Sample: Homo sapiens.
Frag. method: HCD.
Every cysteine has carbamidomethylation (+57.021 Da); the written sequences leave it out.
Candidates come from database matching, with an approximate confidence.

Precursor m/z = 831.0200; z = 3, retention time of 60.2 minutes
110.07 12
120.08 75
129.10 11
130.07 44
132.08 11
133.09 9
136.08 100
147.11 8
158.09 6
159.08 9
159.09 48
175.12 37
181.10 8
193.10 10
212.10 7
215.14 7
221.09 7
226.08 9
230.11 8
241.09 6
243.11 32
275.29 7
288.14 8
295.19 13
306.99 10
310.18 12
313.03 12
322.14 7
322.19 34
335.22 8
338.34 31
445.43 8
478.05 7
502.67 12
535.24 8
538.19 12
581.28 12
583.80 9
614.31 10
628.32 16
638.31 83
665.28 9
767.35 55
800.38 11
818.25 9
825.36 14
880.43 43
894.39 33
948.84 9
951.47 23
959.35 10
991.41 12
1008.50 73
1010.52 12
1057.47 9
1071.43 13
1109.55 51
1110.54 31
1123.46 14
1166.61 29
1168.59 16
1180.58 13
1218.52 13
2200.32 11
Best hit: (+42.01)-QGQCGSCWAFSATGALEGQMFR (probable)
Modified residues: acetylation on the N-terminus | Chemical formula: C105H155N31O34S3 | Calculated mass: 2490.0515 Da | Intensity explained: 45% | Backbone bonds with an ion: 10 of 21 | Source protein: Procathepsin L (CTSL, P07711) | Taxon: Homo sapiens | Observed mass: 2490.038 Da | Order not shown by the fragments: Q1-S11, Q19-M20
Peaks accounted for:
110.07 12 none
120.08 75 immonium F
129.10 11 none
130.07 44 none
132.08 11 none
133.09 9 none
136.08 100 none
147.11 8 none
158.09 6 y1-NH3
159.08 9 none
159.09 48 immonium W
175.12 37 y1
181.10 8 none
193.10 10 none
212.10 7 int(ATG-H2O)
215.14 7 none
221.09 7 none
226.08 9 none
230.11 8 int(ATG)
241.09 6 none
243.11 32 none
275.29 7 none
288.14 8 none
295.19 13 none
306.99 10 none
310.18 12 none
313.03 12 none
322.14 7 none
322.19 34 y2
335.22 8 none
338.34 31 none
445.43 8 none
478.05 7 none
502.67 12 none
535.24 8 none
538.19 12 none
581.28 12 y4
583.80 9 none
614.31 10 none
628.32 16 none
638.31 83 y5
665.28 9 none
767.35 55 y6
800.38 11 none
818.25 9 none
825.36 14 precursor-NH3+++
880.43 43 y7
894.39 33 none
948.84 9 none
951.47 23 y8
959.35 10 none
991.41 12 none
1008.50 73 y9
1010.52 12 none
1057.47 9 none
1071.43 13 none
1109.55 51 y10
1110.54 31 none
1123.46 14 none
1166.61 29 none
1168.59 16 none
1180.58 13 y11
1218.52 13 none
2200.32 11 none